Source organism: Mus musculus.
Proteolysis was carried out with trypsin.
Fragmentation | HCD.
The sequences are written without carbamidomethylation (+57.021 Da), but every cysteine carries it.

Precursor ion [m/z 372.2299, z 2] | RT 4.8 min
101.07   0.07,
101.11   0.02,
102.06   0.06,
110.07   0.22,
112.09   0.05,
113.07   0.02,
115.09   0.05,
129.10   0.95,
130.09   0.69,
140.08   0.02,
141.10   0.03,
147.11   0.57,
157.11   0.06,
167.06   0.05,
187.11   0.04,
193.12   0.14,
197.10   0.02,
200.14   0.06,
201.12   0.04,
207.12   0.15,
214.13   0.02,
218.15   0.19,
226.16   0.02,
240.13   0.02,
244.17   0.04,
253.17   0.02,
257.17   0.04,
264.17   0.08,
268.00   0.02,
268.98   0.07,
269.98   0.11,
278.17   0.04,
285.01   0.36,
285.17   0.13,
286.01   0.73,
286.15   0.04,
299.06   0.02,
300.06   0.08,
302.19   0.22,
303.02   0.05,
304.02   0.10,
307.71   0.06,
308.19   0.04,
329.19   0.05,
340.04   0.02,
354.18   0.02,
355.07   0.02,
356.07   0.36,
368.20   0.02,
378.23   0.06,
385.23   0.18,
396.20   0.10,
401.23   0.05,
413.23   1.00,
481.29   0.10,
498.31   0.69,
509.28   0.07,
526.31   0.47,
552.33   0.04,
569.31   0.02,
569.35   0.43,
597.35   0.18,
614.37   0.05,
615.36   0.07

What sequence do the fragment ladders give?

Since the precursor at m/z 372.2299 has charge 2+, its neutral mass is 742.445 Da.

b ladder, starting at 1.007 for a proton, read from the N-terminus:
b2 214.13: +213.12 = a gap, perhaps G + R, or N + V
b3 285.17: +71.04 = A
b4 413.23: +128.06 = Q
b5 526.31: +113.08 = L/I
b6 597.35: +71.04 = A
MH+ less water exceeds the last b ion by 128.09, corresponding to K

From these steps alone: [213.12]AQLAK. Any L could be I.

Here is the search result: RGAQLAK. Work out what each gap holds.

RG weighs 213.123, for the gap of 213.12.
Total: 742.445 Da calculated, 742.445 Da from the precursor.

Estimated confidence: high
Peak annotations: y1 = 147.11 | y2 = 218.15 | b2 = 214.13 | b3 = 285.17 | b4 = 413.23 | b4^2 = 207.12 | b5 = 526.31 | b6 = 597.35 | y1-H2O = 129.10 | y1-NH3 = 130.09 | y2-H2O = 200.14 | y2-NH3 = 201.12 | b2-NH3 = 197.10 | b4-NH3 = 396.20 | b5-NH3 = 509.28 | a3 = 257.17 | a4 = 385.23 | a5 = 498.31 | a6 = 569.35 | immonium Q = 101.07 | immonium K = 101.11 | immonium R-NH3 = 112.09